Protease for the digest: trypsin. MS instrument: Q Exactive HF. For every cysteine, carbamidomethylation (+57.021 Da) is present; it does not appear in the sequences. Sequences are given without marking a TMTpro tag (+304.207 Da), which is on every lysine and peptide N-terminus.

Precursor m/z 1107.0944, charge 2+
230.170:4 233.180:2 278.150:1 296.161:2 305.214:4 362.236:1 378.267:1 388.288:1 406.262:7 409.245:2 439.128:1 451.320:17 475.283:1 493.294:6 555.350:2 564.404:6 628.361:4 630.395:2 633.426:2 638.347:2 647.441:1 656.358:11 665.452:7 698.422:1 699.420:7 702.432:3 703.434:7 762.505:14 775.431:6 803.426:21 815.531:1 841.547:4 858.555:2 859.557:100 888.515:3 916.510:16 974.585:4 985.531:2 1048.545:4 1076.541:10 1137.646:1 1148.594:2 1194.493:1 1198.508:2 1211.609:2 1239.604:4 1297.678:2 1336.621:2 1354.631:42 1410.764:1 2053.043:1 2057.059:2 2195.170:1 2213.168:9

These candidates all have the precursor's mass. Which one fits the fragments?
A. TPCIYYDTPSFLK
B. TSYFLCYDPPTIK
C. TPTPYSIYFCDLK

Option B, TSYFLCYDPPTIK. Matched fragment ions of the b and y series: 3 for A, 17 for B and 3 for C.

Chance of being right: 99%
Peak identities: 451.320 y1+ +K, 564.404 y2+ +I, 665.452 y3+ +T, 762.505 y4+ +P, 859.557 y5+ +P, 974.585 y6+ +D, 1137.646 y7+ +Y, 1297.678 y8+ +C, 1410.764 y9+ +L, 406.262 b1+ +T, 493.294 b2+ +S, 656.358 b3+ +Y, 803.426 b4+ +F, 916.510 b5+ +L, 1076.541 b6+ +C, 1239.604 b7+ +Y, 1354.631 b8+ +D, 647.441 y3-H2O+, 841.547 y5-H2O+, 475.283 b2-H2O+, 638.347 b3-H2O+, 1336.621 b8-H2O+, 378.267 a1+, 628.361 a3+, 775.431 a4+, 888.515 a5+, 1048.545 a6+, 1211.609 a7+, 2213.168 precursor+, 278.150 int. PPT-H2O, 296.161 int. PPT, 409.245 int. PPTI, 439.128 int. CYD, 305.214 intact tag